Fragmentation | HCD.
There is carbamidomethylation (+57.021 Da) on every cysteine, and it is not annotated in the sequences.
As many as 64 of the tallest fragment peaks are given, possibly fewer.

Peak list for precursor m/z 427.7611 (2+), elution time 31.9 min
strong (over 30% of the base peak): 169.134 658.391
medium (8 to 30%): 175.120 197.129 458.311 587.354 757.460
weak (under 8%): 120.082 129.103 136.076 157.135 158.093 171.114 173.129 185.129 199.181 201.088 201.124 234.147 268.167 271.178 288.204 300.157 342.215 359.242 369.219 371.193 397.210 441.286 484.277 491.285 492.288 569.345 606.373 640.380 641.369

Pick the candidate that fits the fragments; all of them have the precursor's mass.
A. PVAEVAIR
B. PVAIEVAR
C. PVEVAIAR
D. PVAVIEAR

A fits best. For the b and y ions, the match counts are 10 for A, 6 for B, 5 for C and 6 for D.

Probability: 99%
Peak identities: 157.135: int. AI-CO, 158.093: y1-NH3, 169.134: a2, 171.114: int. VA, 175.120: y1, 185.129: int. AI, 197.129: b2, 201.088: int. AE, 268.167: b3, 271.178: y2-NH3, 288.204: y2, 300.157: int. VAE, 342.215: y3-NH3, 359.242: y3, 371.193: int. AEVA, 397.210: b4, 441.286: y4-NH3, 458.311: y4, 569.345: y5-H2O, 587.354: y5, 640.380: y6-H2O, 641.369: y6-NH3, 658.391: y6, 757.460: y7